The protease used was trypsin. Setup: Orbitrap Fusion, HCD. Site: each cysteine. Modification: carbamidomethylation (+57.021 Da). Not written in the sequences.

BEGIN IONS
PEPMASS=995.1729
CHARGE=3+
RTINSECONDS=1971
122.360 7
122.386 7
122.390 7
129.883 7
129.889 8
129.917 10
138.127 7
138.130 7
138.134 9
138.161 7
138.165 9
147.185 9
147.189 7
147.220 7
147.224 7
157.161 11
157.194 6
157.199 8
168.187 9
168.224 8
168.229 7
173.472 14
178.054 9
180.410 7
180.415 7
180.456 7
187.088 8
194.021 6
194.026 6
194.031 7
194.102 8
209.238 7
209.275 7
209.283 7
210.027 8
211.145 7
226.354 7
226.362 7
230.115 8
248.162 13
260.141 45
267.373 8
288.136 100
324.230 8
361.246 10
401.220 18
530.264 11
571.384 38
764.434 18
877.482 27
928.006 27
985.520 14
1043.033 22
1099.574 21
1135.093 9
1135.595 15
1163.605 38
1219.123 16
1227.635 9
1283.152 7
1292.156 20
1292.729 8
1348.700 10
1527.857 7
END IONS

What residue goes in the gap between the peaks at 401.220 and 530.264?
The gap comes to 129.044. The residue that fits is glutamate (E), residue mass 129.043.

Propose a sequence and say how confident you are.
TWIEQGAIDDTPEPDFNRDVLPLLTK
Chance of being right: 0.99
Close rivals: n/a

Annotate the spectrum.
248.162 is y2, 361.246 is y3, 571.384 is y5, 1527.857 is y13, 764.434 is y13++, 877.482 is y15++, 928.006 is y16++, 985.520 is y17++, 1043.033 is y18++, 1099.574 is y19++, 1135.093 is y20++, 1163.605 is y21++, 1227.635 is y22++, 1292.156 is y23++, 1348.700 is y24++, 288.136 is b2, 401.220 is b3, 530.264 is b4, 1219.123 is y22-NH3++, 1283.152 is y23-H2O++, 260.141 is a2, 211.145 is LP internal, 324.230 is LPL internal, 1135.595 is y20++ iso1

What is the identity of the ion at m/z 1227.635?
m/z 1227.635 is identified as y22++, representing the last 22 residues (QGAIDDTPEPDFNRDVLPLLTK), charge 2+.